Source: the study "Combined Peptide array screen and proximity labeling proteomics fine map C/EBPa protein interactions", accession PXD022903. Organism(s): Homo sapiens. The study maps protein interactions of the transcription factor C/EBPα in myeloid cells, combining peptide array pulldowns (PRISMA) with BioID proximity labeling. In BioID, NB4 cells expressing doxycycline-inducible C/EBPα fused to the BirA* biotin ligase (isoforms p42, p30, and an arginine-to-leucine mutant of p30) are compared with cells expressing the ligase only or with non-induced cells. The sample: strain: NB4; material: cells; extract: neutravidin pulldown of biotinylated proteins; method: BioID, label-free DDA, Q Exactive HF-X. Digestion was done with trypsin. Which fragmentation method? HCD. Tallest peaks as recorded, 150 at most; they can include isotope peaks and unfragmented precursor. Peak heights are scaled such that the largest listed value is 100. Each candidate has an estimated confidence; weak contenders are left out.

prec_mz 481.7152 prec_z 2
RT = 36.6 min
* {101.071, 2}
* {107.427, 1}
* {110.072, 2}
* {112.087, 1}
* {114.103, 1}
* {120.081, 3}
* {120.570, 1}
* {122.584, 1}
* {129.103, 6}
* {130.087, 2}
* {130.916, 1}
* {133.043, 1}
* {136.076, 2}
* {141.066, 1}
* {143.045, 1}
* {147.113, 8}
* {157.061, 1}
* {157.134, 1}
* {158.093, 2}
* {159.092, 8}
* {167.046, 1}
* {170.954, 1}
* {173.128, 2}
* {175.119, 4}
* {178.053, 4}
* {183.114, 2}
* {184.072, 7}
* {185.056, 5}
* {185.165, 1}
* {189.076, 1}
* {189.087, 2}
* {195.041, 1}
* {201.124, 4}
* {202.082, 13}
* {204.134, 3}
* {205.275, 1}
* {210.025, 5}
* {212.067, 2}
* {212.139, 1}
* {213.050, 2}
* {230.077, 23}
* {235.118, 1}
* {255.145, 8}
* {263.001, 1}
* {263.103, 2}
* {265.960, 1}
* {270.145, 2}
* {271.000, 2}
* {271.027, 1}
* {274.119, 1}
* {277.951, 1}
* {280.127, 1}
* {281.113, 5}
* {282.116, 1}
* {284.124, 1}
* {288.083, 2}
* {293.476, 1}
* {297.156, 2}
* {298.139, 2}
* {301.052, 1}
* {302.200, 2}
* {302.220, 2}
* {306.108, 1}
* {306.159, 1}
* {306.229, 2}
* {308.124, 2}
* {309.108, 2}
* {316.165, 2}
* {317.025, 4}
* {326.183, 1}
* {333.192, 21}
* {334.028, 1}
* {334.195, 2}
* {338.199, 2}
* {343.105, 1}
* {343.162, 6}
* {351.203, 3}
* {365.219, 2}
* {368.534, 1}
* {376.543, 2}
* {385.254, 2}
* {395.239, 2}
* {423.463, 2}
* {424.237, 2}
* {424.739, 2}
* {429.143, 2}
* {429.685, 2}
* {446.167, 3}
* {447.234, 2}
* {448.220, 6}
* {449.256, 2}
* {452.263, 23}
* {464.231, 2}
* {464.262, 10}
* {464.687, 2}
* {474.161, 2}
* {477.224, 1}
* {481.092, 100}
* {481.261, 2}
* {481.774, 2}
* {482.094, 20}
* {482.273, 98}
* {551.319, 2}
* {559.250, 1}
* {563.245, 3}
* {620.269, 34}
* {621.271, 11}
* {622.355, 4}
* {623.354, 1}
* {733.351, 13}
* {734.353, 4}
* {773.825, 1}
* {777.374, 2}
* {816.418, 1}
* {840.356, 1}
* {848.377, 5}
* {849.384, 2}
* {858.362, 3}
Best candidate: NDIGDDWK
Reliability: firm
Lower-ranked matches: nothing close
Modified residues: none | Monoisotopic mass: 961.4141 Da | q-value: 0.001 | Species: Gallus gallus
Annotation:
147.113 → y1
333.192 → y2
448.220 → y3
563.245 → y4
620.269 → y5
733.351 → y6
848.377 → y7
230.077 → b2
343.162 → b3
129.103 → y1-H2O
130.087 → y1-NH3
316.165 → y2-NH3
212.067 → b2-H2O
213.050 → b2-NH3
202.082 → a2
288.083 → int(GDD)
474.161 → int(GDDW)
159.092 → immonium W
334.195 → y2 13C
621.271 → y5 13C
734.353 → y6 13C
849.384 → y7 13C